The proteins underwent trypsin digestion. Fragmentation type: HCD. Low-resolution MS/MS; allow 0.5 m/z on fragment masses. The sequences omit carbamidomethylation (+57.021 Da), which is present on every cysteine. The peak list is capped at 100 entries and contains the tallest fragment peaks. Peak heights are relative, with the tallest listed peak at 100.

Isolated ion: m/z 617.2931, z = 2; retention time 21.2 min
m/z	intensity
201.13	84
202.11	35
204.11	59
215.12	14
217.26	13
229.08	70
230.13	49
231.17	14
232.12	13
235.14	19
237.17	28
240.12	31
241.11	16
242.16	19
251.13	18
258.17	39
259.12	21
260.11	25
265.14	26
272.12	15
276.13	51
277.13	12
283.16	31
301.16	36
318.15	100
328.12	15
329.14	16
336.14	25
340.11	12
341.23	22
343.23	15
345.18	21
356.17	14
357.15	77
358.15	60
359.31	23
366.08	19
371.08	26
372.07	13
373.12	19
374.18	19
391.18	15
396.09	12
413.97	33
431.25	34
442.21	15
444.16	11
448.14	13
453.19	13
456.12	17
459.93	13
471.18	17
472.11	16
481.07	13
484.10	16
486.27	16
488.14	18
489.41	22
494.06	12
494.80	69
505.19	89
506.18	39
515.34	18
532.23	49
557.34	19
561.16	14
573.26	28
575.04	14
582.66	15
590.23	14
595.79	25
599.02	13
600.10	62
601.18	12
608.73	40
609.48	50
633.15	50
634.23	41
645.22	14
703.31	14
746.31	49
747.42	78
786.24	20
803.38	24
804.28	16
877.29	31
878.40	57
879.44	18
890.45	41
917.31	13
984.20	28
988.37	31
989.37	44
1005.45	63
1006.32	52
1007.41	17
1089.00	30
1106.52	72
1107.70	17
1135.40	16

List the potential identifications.
VEQMIQGGDEK, probability 99%

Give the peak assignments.
276.13 is y2, 391.18 is y3, 448.14 is y4, 505.19 is y5, 633.15 is y6, 746.31 is y7, 877.29 is y8, 1005.45 is y9, 229.08 is b2, 357.15 is b3, 488.14 is b4, 373.12 is y3-18, 340.11 is b3-17, 471.18 is b4-17, 201.13 is a2, 329.14 is a3, 506.18 is y5 iso1